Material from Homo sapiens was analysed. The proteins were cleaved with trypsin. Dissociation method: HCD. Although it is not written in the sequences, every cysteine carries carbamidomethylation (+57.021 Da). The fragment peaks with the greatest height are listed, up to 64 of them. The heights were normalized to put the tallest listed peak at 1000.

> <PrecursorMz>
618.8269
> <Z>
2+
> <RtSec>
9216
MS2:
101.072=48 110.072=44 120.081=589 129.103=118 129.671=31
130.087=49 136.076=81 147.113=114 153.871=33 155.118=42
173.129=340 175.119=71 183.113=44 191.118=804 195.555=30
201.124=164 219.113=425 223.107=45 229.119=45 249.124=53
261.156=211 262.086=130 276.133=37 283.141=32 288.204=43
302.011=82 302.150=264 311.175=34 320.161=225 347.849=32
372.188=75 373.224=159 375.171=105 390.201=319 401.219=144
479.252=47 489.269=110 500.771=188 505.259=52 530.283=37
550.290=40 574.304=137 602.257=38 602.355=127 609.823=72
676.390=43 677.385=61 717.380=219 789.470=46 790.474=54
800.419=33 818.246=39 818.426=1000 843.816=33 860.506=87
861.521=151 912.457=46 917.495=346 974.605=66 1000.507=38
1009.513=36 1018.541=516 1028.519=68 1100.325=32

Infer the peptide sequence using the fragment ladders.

The precursor ion (m/z 618.8269, charge 2+) has a neutral mass of 1235.639 Da.

Reading the y ions from the C-terminus, with water plus a proton (19.018) as the start:
y1 147.113: +128.095 = K
y(n) 261.156: +114.043 = a gap consistent with N, or G + G
y(n) 390.201: +129.045 = E
y(n) 489.269: +99.068 = V
y(n) 602.355: +113.086 = L/I
y(n) 717.380: +115.025 = D
y(n) 818.426: +101.046 = T
y(n) 917.495: +99.069 = V
y(n) 1018.541: +101.046 = T
Step from the last y ion to MH+: 218.11 = a gap that could be A + F

Series: b; read from: N-terminus; start: a proton (1.007):
b2 219.113: +218.106 = a gap that could be A + F
b3 320.161: +101.048 = T

Partial sequence: {218.106}TVTDLVE{114.043}K. Leu and Ile weigh the same, so both are written L.

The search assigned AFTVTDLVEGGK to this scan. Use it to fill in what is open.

Gap 218.106 -> AF (218.106)
Gap 114.043 -> GG (114.043)
Its calculated mass is 1235.640 Da, and the precursor gives 1235.639.

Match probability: 0.99
Matched peaks: 120.081 F immonium; 129.103 y1-18; 130.087 y1-17; 147.113 y1; 173.129 internal TV-28; 183.113 internal TV-18; 191.118 a2; 201.124 internal TV; 219.113 b2; 229.119 internal DL; 249.124 internal FT; 261.156 y3; 302.150 b3-18; 320.161 b3; 372.188 y4-18; 390.201 y4; 401.219 b4-18; 489.269 y5; 500.771 y10-18^2+; 574.304 y11-18^2+; 602.355 y6; 609.823 precursor-18^2+; 717.380 y7; 800.419 y8-18; 818.426 y8; 917.495 y9; 1018.541 y10